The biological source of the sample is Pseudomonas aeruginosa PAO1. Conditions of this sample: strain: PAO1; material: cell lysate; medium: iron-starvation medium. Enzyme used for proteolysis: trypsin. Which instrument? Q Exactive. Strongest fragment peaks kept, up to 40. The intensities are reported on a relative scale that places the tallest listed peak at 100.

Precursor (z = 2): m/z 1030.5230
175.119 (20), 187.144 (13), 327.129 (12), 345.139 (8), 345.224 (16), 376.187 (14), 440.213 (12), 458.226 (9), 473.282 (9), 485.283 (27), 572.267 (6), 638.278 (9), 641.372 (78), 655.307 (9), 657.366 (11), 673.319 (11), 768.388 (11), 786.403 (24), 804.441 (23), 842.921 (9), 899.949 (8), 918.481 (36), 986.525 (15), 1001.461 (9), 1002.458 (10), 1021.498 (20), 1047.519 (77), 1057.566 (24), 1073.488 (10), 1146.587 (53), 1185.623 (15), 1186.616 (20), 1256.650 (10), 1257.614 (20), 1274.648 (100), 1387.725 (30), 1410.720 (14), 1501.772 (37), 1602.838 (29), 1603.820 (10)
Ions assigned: y1 = 175.119, a2 = 187.144, internal DGAT = 345.139, y3 = 345.224, b5-H2O = 440.213, b5 = 458.226, y4 = 473.282, y6 = 641.372, b7-H2O = 655.307, b7 = 673.319, b8-H2O = 768.388, b8 = 786.403, y7 = 804.441, y8 = 918.481, y9 = 1047.519, y10 = 1146.587, y11-H2O = 1256.650, y11-NH3 = 1257.614, y11 = 1274.648, y12 = 1387.725, y13 = 1501.772, y14 = 1602.838
Assignment: TLDGATNIQVENYPAQGLR 0.99
PTMs: none | Chemical formula: C88H142N26O31 | Error: -1.0 ppm | Bonds covered: 12 of 18 | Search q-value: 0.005 | Specificity: one end was not made by the enzyme | Order taken from the database: T1-A5, P14-A15, G17-L18